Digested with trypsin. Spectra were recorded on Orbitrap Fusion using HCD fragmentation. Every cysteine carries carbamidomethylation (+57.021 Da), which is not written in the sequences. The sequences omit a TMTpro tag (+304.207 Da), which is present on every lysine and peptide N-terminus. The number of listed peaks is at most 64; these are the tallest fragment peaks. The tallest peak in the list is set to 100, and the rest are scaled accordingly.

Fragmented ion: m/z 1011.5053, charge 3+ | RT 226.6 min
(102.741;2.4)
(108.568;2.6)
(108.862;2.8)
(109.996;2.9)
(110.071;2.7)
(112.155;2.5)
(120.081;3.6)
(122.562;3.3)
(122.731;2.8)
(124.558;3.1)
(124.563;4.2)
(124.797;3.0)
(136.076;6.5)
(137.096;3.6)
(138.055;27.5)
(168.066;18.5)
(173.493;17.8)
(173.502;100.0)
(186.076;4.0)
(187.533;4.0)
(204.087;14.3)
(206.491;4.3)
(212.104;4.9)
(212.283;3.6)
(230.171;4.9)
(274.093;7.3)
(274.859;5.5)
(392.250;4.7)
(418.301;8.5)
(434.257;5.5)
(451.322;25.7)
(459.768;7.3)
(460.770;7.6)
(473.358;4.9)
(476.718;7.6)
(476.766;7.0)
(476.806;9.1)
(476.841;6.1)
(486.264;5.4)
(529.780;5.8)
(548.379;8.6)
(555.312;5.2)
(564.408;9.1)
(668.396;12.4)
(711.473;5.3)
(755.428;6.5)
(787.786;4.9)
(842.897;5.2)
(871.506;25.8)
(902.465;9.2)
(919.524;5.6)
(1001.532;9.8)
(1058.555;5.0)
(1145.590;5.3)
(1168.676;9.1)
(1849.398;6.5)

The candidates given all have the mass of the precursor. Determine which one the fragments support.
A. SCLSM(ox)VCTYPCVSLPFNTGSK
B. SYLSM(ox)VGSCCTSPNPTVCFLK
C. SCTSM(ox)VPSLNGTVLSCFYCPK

Answer B: SYLSM(ox)VGSCCTSPNPTVCFLK. Count of matched b and y ions: 2 for A, 13 for B and 3 for C.

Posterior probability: 0.90
Assignments: 451.322 (y1) | 564.408 (y2) | 711.473 (y3) | 871.506 (y4) | 1168.676 (y7) | 392.250 (b1) | 555.312 (b2) | 668.396 (b3) | 755.428 (b4) | 902.465 (b5) | 1001.532 (b6) | 1058.555 (b7) | 1145.590 (b8) | 120.081 (imm F) | 136.076 (imm Y)